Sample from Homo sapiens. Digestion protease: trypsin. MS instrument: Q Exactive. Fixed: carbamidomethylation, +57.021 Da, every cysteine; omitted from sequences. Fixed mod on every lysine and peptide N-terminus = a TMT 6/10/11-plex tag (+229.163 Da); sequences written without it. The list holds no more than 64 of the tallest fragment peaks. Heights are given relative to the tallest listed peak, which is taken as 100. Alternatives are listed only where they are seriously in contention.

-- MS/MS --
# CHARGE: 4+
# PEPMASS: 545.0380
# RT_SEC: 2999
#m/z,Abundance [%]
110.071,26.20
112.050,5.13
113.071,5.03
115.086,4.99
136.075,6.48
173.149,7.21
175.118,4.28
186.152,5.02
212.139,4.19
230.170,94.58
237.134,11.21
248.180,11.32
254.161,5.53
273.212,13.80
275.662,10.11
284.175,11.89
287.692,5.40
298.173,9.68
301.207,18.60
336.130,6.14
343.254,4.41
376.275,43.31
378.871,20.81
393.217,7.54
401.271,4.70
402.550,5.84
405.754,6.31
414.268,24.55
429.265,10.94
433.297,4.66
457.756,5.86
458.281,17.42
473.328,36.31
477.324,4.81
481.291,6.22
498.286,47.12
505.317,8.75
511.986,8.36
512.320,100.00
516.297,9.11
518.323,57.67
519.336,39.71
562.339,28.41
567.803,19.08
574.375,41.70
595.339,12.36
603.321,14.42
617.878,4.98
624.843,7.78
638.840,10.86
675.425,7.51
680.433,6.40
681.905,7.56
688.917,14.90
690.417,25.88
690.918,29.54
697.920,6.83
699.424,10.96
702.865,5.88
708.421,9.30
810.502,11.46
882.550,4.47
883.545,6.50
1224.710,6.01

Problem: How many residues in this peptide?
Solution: Residue count: 14.

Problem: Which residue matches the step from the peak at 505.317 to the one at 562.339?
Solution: Difference 57.022, in line with glycine (G) (residue mass 57.021).

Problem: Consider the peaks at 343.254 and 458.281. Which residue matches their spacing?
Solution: Here the gap is 115.027, a match for aspartate (D) with its residue mass of 115.027.

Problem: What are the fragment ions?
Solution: y1 376.275, y2 505.317, y3 562.339, y4 675.425, b1 343.254, b2 458.281, b3 595.339, b3^2+ 298.173, b5^2+ 457.756, b7-H3PO4^2+ 567.803, b8-H3PO4^2+ 603.321, b9-H3PO4^2+ 638.840, b10-H3PO4^2+ 702.865, Imm-H 110.071, Imm-Y 136.075, intact tag 230.170

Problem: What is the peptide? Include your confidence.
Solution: IDHYRHT(ph)AAQLGEK, very high, 99%

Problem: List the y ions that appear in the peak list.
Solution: y1, y2, y3 and y4.

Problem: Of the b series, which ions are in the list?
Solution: b1, b2, b3 and b5.